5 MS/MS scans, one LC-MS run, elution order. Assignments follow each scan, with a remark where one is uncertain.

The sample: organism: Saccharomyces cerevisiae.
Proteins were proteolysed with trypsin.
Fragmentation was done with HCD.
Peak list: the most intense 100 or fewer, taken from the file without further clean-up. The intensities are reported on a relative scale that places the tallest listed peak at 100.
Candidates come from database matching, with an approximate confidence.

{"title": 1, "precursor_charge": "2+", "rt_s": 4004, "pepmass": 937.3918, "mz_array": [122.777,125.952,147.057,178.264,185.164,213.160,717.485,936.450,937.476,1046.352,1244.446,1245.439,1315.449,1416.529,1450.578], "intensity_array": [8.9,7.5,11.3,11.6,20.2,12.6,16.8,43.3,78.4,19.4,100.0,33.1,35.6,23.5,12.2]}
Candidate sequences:
* VIAC(pam)TAPTPEAC(pam)ESC(pam)SG plus a sodium ion in place of a proton (+21.982 Da), site not determined	0.40
Marked peaks: 185.164 -> a2+, 213.160 -> b2+, 1046.352 -> y9+, 1244.446 -> y11+, 1245.439 -> y11+ isotope, 1416.529 -> y13+

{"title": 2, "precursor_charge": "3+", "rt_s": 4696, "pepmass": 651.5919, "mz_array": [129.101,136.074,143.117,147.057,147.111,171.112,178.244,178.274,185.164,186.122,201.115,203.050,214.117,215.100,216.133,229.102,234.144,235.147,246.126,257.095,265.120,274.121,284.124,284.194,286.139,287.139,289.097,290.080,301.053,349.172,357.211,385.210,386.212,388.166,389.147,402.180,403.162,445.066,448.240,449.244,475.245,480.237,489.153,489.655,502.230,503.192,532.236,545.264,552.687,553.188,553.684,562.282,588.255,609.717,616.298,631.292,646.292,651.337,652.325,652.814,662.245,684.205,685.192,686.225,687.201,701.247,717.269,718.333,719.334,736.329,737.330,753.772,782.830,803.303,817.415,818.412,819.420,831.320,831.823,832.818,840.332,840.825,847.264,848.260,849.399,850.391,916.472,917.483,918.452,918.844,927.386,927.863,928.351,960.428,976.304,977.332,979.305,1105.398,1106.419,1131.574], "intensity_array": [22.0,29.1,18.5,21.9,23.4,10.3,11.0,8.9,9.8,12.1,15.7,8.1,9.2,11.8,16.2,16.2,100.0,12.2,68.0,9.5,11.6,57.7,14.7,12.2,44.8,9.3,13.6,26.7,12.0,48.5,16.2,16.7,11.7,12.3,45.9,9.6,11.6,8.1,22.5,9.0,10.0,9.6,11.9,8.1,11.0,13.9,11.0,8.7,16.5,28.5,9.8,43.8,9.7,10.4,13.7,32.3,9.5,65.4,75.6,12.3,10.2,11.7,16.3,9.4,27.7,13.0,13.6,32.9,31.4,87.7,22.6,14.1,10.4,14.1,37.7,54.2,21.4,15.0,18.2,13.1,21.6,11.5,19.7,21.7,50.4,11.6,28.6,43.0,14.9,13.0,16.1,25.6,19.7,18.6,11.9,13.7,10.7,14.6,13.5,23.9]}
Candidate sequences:
* VC(pam)DIEYEQLC(pam)NVDSK + an iron(III) ion in place of three protons (+52.911 Da) (site open)	0.40
Marked peaks: 129.101 -> y1-H2O+, 136.074 -> imm. Y, 147.111 -> y1+, 186.122 -> internal NV-CO, 214.117 -> internal NV, 216.133 -> y2-H2O+, 234.144 -> y2+, 235.147 -> y2+ isotope, 246.126 -> a2+, 274.121 -> b2+, 289.097 -> internal C[+71.0371]N, 290.080 -> internal C[+71.0371]D, 349.172 -> y3+, 388.166 -> internal C[+71.0371]NV, 389.147 -> b3+, 402.180 -> internal LC[+71.0371]N, 403.162 -> internal C[+71.0371]DI, 448.240 -> y4+, 449.244 -> y4+ isotope, 480.237 -> y8-H2O++, 502.230 -> b4+, 503.192 -> internal C[+71.0371]NVD, 545.264 -> y5-NH3+, 562.282 -> y5+, 717.269 -> y11-H2O++, 736.329 -> y6+, 737.330 -> y6+ isotope, 831.320 -> y13-H2O++, 831.823 -> y13-NH3++, 840.332 -> y13++, 847.264 -> b6+, 849.399 -> y7+, 918.844 -> y14-NH3++, 960.428 -> y8-NH3+, 976.304 -> b7+

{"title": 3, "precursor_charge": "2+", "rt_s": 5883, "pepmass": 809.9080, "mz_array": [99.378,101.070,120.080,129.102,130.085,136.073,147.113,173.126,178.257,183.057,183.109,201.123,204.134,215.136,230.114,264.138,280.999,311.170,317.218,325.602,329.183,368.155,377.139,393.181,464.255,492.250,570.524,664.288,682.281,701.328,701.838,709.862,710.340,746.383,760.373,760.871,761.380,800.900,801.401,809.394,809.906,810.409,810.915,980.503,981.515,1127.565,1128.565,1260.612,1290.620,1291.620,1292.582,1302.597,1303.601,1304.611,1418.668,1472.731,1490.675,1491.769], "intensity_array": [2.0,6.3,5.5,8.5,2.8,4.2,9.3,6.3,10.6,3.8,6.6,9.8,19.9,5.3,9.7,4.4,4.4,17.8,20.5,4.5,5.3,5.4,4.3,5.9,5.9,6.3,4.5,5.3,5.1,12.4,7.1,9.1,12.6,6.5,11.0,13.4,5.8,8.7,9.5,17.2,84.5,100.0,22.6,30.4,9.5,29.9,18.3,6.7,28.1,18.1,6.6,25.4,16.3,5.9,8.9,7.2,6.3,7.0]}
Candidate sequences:
* VTQYFGLLNEDLGK with a sodium ion in place of a proton (+21.982 Da); the site is not settled	0.90
Marked peaks: 101.070 -> imm. Q, 120.080 -> imm. F, 129.102 -> y1-H2O+, 130.085 -> y1-NH3+, 136.073 -> imm. Y, 147.113 -> y1+, 173.126 -> a2+, 183.109 -> b2-H2O+, 201.123 -> b2+, 204.134 -> y2+, 230.114 -> internal TQ, 311.170 -> b3-H2O+, 317.218 -> y3+, 329.183 -> b3+, 492.250 -> b4+, 701.328 -> y12-NH3++, 709.862 -> y12++, 760.373 -> y13++, 760.871 -> y13++ isotope, 800.900 -> precursor-H2O++, 801.401 -> precursor-NH3++, 809.906 -> precursor++, 810.409 -> precursor++ isotope, 810.915 -> precursor++ 2nd isotope, 980.503 -> y9+, 1127.565 -> y10+, 1128.565 -> y10+ isotope, 1290.620 -> y11+, 1291.620 -> y11+ isotope, 1302.597 -> b11+, 1303.601 -> b11+ isotope, 1304.611 -> b11+ 2nd isotope, 1418.668 -> y12+

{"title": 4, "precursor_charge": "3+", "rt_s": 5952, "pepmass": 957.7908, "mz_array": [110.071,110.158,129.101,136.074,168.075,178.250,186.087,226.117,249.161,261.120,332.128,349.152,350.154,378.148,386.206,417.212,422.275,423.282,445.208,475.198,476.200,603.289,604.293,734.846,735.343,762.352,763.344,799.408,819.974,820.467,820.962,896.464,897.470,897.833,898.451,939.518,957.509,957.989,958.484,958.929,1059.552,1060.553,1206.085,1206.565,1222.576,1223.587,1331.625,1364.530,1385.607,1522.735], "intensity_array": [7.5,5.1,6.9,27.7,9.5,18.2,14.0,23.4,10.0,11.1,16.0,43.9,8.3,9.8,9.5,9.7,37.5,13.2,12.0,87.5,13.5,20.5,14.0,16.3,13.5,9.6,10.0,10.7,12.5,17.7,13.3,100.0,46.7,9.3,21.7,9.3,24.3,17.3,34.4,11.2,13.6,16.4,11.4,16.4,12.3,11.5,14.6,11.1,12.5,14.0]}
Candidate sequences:
* QGYLGNFVNNEIHYYYPPVKPQGC[+71.0371]	0.90
Marked peaks: 110.071 -> imm. H, 136.074 -> imm. Y, 168.075 -> b2-H2O+, 186.087 -> b2+, 226.117 -> internal PQ, 332.128 -> b3-NH3+, 349.152 -> b3+, 350.154 -> b3+ isotope, 378.148 -> y3+, 422.275 -> internal PPVK, 423.282 -> internal PPVK isotope, 445.208 -> b4-NH3+, 475.198 -> y4+, 476.200 -> y4+ isotope, 603.289 -> y5+, 604.293 -> y5+ isotope, 734.846 -> b13-H2O++, 735.343 -> b13-H2O++ isotope, 762.352 -> b7-H2O+, 763.344 -> b7-NH3+, 799.408 -> y7+, 896.464 -> y8+, 897.470 -> y8+ isotope, 1222.576 -> y10+, 1223.587 -> y10+ isotope, 1331.625 -> b12-H2O+, 1522.735 -> y12+

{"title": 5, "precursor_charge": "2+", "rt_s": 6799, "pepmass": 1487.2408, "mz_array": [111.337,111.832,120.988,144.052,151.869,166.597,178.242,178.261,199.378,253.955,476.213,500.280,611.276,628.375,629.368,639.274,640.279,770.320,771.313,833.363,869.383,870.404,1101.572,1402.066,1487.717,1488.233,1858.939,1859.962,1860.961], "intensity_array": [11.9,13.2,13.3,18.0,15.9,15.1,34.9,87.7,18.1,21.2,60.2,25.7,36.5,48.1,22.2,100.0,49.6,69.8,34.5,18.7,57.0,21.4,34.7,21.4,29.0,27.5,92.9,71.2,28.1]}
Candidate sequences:
* (ac)-FASAGYMVFVPDILFGDAISSDKPIDR	0.40
Marked peaks: 476.213 -> b5+, 500.280 -> y4+, 611.276 -> a6+, 628.375 -> y5+, 639.274 -> b6+, 640.279 -> b6+ isotope, 770.320 -> b7+, 869.383 -> b8+, 1101.572 -> y10+, 1858.939 -> y17+